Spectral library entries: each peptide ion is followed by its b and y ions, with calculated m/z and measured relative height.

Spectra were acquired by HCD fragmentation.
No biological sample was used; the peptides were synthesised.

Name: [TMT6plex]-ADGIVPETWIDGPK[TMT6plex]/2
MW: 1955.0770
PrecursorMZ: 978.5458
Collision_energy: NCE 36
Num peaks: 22
301.207 7 b1+
376.276 12 y1+
416.234 30 b2+
473.256 20 b3+
473.328 16 y2+
530.350 100 y3+
586.340 64 b4+
645.377 18 y4+
685.408 62 b5+
758.461 8 y5+
911.504 6 b7+
944.540 5 y6+
1012.551 5 b8+
1045.588 6 y7+
1174.631 2 y8+
1198.631 3 b9+
1271.683 29 y9+
1311.715 2 b10+
1370.752 6 y10+
1426.742 13 b11+
1540.857 4 y12+
1655.884 1 y13+

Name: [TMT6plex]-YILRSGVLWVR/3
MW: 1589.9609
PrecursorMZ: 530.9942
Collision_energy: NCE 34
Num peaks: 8
175.119 75 y1+
388.255 50 b4++
506.318 25 b2+
566.358 50 b8++
573.351 25 y4+
659.398 100 b9++
708.932 50 b10++
816.473 25 y7+

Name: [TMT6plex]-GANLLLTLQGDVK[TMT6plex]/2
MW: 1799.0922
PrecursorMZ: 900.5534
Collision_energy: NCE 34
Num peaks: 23
287.192 7 b1+
358.229 17 b2+
376.276 42 y1+
472.272 32 b3+
475.344 100 y2+
585.356 55 b4+
590.371 10 y3+
647.393 35 y4+
698.440 72 b5+
775.451 32 y5+
811.524 55 b6+
888.535 24 y6+
912.572 32 b7+
989.583 45 y7+
1025.656 11 b8+
1102.667 41 y8+
1153.714 16 b9+
1210.736 5 b10+
1215.751 16 y9+
1325.763 39 b11+
1328.835 5 y10+
1424.831 8 b12+
1442.878 6 y11+

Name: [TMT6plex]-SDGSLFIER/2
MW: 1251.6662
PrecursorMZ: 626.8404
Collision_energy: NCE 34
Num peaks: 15
175.119 100 y1+
304.162 5 y2+
317.202 10 b1+
417.246 7 y3+
432.229 52 b2+
489.251 4 b3+
564.314 6 y4+
576.283 24 b4+
677.398 4 y5+
689.367 61 b5+
821.452 59 y7+
836.435 73 b6+
936.479 9 y8+
949.519 21 b7+
1078.562 22 b8+

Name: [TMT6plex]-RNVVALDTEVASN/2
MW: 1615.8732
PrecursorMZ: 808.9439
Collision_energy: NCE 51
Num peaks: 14
133.061 58 y1+
220.093 18 y2+
386.271 20 b1+
441.790 19 b6++
499.303 100 b7++
500.314 13 b2+
549.827 4 b8++
599.383 15 b3+
614.348 3 b9++
698.451 20 b4+
769.488 29 b5+
882.572 7 b6+
997.599 32 b7+
1098.647 2 b8+

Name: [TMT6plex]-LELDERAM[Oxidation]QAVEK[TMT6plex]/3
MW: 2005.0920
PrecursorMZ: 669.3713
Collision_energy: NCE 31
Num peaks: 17
343.254 10 b1+
376.276 12 y1+
472.297 8 b2+
493.279 6 b6++
505.318 12 y2+
585.381 4 b3+
589.332 6 y8++
604.387 12 y3+
653.853 88 y9++
675.424 12 y4+
700.408 100 b4+
767.908 4 y11++
803.482 6 y5+
815.919 4 b12++
829.450 8 b5+
832.430 6 y12++
1021.555 2 y7+

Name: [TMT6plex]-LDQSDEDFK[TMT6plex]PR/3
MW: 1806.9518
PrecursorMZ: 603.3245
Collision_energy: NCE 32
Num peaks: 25
175.119 5 y1+
272.172 12 y2+
315.218 2 y3++
343.254 7 b1+
388.753 100 y4++
446.266 18 y5++
458.281 26 b2+
510.787 71 y6++
568.301 2 y7++
586.340 6 b3+
611.817 3 y8++
629.430 2 y3+
673.372 4 b4+
675.846 26 y9++
733.360 13 y10++
768.901 28 b9++
776.498 5 y4+
788.399 43 b5+
817.427 10 b10++
891.525 2 y5+
917.441 7 b6+
1020.568 2 y6+
1032.468 36 b7+
1179.537 2 b8+
1222.627 2 y8+

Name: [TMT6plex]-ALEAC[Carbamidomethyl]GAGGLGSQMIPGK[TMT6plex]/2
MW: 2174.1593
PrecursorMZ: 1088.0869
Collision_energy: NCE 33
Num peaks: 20
301.207 8 b1+
376.276 12 y1+
414.291 7 b2+
433.297 2 y2+
530.350 100 y3+
543.334 14 b3+
614.371 9 b4+
643.434 10 y4+
774.402 7 b5+
831.423 4 b6+
902.460 9 b7+
959.482 4 b8+
1016.503 9 b9+
1046.587 3 y8+
1129.587 8 b10+
1186.609 4 b11+
1401.699 8 b13+
1532.740 8 b14+
1561.803 2 y14+
1645.824 11 b15+

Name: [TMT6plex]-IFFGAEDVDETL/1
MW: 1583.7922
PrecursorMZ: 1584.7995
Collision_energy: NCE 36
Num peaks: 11
233.150 1 y2+
343.254 100 b1+
490.323 82 b2+
637.391 34 b3+
694.413 43 b4+
765.450 23 b5+
894.492 16 b6+
1009.519 52 b7+
1108.588 4 b8+
1223.615 14 b9+
1352.657 3 b10+

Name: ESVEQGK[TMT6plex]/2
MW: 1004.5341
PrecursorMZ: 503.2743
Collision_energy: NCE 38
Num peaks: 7
217.082 17 b2+
316.150 5 b3+
376.276 27 y1+
433.297 100 y2+
561.356 50 y3+
690.398 32 y4+
789.467 3 y5+

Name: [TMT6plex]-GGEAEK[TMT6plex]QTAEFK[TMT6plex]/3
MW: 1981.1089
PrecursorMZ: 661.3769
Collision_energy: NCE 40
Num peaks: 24
287.192 20 b1+
344.213 19 b2+
376.276 100 y1+
473.256 59 b3+
515.800 37 b6++
523.344 89 y2+
544.293 37 b4+
579.830 44 b7++
630.353 39 b8++
652.387 56 y3+
655.398 41 y7++
665.872 33 b9++
673.335 66 b5+
719.919 9 y8++
723.424 56 y4+
730.393 55 b10++
755.438 25 y9++
803.927 18 b11++
824.472 61 y5+
848.470 10 y11++
952.530 32 y6+
1030.593 8 b6+
1158.652 9 b7+
1330.737 6 b9+

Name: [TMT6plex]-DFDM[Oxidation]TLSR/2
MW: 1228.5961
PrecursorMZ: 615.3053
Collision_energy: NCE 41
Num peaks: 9
175.119 54 y1+
262.151 8 y2+
345.197 44 b1+
375.235 44 y3+
476.283 19 y4+
492.266 17 b2+
607.292 100 b3+
754.328 8 b4+
855.376 6 b5+

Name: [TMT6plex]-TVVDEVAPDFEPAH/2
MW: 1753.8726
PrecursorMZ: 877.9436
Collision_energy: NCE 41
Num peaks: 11
156.077 100 y1+
227.114 22 y2+
324.167 26 y3+
331.218 20 b1+
430.286 18 b2+
529.355 9 b3+
644.382 28 b4+
773.424 33 b5+
872.493 13 b6+
943.530 9 b7+
1155.609 2 b9+

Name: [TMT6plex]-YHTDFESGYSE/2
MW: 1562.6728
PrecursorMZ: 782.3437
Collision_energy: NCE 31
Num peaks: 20
148.060 12 y1+
235.092 59 y2+
393.234 9 b1+
398.156 8 y3+
447.221 27 b5++
455.177 2 y4+
511.743 70 b6++
530.292 18 b2+
542.209 4 y5+
555.259 43 b7++
583.769 100 b8++
631.340 11 b3+
665.301 15 b9++
671.252 2 y6+
746.367 38 b4+
893.435 16 b5+
1022.478 27 b6+
1109.510 8 b7+
1166.532 22 b8+
1329.595 4 b9+